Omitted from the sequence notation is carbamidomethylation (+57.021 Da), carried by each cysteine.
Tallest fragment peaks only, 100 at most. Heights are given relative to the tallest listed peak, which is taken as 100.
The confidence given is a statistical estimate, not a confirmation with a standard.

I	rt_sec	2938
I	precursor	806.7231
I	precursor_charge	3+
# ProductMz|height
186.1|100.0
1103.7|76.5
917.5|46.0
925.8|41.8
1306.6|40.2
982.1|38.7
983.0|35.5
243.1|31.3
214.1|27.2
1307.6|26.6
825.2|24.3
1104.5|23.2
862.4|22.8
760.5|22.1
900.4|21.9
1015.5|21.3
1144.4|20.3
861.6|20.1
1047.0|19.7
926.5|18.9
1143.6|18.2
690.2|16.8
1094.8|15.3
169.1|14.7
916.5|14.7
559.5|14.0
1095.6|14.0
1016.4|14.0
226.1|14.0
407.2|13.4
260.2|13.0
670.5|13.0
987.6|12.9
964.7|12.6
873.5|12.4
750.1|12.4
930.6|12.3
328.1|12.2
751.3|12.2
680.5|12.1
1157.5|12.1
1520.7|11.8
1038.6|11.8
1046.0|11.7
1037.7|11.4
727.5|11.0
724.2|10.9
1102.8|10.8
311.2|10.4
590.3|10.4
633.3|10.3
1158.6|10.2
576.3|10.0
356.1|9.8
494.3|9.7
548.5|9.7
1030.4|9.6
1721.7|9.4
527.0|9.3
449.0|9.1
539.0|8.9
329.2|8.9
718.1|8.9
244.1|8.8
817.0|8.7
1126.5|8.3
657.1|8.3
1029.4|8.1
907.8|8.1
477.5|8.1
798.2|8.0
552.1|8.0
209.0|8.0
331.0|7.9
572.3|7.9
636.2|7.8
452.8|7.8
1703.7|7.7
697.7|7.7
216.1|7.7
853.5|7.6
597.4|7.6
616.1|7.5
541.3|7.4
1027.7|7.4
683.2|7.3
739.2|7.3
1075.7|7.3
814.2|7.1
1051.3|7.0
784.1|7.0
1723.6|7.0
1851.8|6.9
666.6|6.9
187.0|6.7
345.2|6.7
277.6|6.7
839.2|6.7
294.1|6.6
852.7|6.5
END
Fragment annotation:
- 186.1: a2
- 214.1: b2
- 243.1: y2-NH3
- 260.2: y2
- 311.2: b3-NH3
- 328.1: b3
- 407.2: y3
- 494.3: y4
- 541.3: a5
- 572.3: y9++
- 590.3: y5-H2O
- 697.7: y17+++
- 760.5: y12++
- 861.6: y14++
- 900.4: y7
- 916.5: y15-H2O++
- 925.8: y15++
- 982.1: y16++
- 1015.5: y8
- 1016.4: y8 13C
- 1046.0: y17++
- 1143.6: y9
- 1306.6: y10
- 1307.6: y10 13C
- 1703.7: y14-H2O
- 1721.7: y14
Peptide: NVNQIQSDNVYKDEYNSFLK
Confidence: high
Next best: none
PTMs: none; Molecular formula: C106H160N28O37; Theoretical neutral mass: 2417.1499 Da; Share of listed intensity explained: 38%; Cleavages seen: 13 of 19; Protein: Nebulin (NEB, P20929); Position in protein: 1426-1445; Taxon: Homo sapiens; Measured neutral mass: 2417.147 Da; Residues whose order the peaks leave open: N1-V2, S7-D8, N9-V10, E14-N16, L19-K20

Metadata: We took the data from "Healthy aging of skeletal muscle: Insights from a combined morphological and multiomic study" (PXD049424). Source species: Homo sapiens. Recorded for this sample: material: skeletal muscle biopsy; clinical group: healthy (no neuromuscular disorder); extract: whole tissue protein lysate, tryptic digest. Protein cleavage by trypsin. Acquired on Orbitrap Fusion Lumos with HCD. Low-resolution MS/MS; allow 0.5 m/z on fragment masses.